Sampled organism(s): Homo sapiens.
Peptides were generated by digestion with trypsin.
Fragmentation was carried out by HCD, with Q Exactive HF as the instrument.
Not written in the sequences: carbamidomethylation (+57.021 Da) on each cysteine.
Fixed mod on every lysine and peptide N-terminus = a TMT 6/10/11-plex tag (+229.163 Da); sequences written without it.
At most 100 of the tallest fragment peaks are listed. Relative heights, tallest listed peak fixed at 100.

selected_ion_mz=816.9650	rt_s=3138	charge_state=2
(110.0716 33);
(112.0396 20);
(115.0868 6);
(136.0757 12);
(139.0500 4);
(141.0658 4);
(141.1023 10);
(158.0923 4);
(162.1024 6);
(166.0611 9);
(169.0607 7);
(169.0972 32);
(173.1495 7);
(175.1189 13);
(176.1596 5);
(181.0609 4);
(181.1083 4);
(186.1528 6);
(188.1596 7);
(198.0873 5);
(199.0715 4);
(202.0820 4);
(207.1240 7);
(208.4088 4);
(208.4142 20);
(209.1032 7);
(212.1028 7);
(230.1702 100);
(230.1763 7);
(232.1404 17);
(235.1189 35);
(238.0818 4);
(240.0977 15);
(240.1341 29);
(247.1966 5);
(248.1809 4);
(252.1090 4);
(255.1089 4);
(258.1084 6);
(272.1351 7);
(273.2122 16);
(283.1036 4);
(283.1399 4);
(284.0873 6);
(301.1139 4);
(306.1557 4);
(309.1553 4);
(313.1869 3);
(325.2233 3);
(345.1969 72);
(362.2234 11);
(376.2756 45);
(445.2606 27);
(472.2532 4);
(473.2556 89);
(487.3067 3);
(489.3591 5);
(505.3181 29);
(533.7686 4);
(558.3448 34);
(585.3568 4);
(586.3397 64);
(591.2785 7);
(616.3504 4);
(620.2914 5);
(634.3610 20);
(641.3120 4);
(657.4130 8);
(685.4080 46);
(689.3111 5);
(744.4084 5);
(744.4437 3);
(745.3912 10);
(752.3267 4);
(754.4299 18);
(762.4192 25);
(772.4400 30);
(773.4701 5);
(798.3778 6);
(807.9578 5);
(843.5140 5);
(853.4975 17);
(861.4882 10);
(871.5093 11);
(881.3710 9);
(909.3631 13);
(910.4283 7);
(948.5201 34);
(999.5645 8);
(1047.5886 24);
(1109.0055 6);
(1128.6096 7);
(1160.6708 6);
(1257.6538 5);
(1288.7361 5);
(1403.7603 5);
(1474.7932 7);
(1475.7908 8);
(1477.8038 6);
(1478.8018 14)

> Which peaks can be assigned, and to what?
cleaved tag 230.1702, b2 473.2556, b1 345.1969, b3 586.3397, b4 685.4080, y1 376.2756, a3 558.3448, y6 948.5201, b5 772.4400, y2 505.3181, a2 445.2606, y4 762.4192, y7 1047.5886, y3 634.3610, b5-H2O 754.4299, b6-H2O 853.4975, QE-H2O internal 240.0977, b6 871.5093, y5 861.4882, y4-NH3 745.3912, a4 657.4130, b7 999.5645, b8 1128.6096, y8 1160.6708, QE internal 258.1084, a6 843.5140, b9 1257.6538, y4-H2O 744.4084, p-H2O²⁺ 807.9578, y9 1288.7361, y3-H2O 616.3504, a5 744.4437, y2-H2O 487.3067

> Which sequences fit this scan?
DQIVSVQEEK 0.99